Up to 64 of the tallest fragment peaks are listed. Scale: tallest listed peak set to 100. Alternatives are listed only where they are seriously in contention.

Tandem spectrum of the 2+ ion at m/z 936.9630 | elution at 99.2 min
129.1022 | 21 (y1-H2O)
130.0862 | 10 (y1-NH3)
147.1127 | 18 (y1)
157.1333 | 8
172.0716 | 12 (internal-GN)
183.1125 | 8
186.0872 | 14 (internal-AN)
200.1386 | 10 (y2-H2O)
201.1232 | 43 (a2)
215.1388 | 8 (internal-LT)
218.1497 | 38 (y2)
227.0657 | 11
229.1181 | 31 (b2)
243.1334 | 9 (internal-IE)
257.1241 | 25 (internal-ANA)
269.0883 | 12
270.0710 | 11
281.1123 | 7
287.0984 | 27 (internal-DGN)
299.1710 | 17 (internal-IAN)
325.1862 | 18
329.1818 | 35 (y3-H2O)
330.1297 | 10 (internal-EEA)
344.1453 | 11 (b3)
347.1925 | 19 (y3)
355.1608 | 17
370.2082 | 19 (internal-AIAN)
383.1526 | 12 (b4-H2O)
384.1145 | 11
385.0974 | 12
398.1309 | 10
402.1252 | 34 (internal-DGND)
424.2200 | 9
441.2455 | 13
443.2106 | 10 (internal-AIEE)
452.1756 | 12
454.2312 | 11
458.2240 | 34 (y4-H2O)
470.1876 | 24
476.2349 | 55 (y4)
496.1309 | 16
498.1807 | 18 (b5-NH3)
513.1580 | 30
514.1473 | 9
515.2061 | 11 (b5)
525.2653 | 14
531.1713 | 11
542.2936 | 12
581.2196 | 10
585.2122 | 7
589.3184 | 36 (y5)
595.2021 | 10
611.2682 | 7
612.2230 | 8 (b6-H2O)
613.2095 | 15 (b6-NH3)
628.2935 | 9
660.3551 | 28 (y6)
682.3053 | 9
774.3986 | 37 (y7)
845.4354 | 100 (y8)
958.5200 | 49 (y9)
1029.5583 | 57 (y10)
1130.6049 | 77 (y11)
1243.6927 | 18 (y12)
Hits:
  VEDGNDLTAIANAIEEAK: 99%
Modified residues: none
Formula: C78H129N21O32
Monoisotopic mass: 1871.9113 Da
Mass error: +0.1 ppm
Matched intensity: 74%
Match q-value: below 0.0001
Measured neutral mass: 1871.911 Da

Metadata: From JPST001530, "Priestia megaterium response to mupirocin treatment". The sample material stems from Priestia megaterium NBRC 15308 = ATCC 14581. Conditions of this sample: strain: NBRC 15308 (ATCC 14581). Cleavage enzyme: trypsin. The measurements were made on Q Exactive.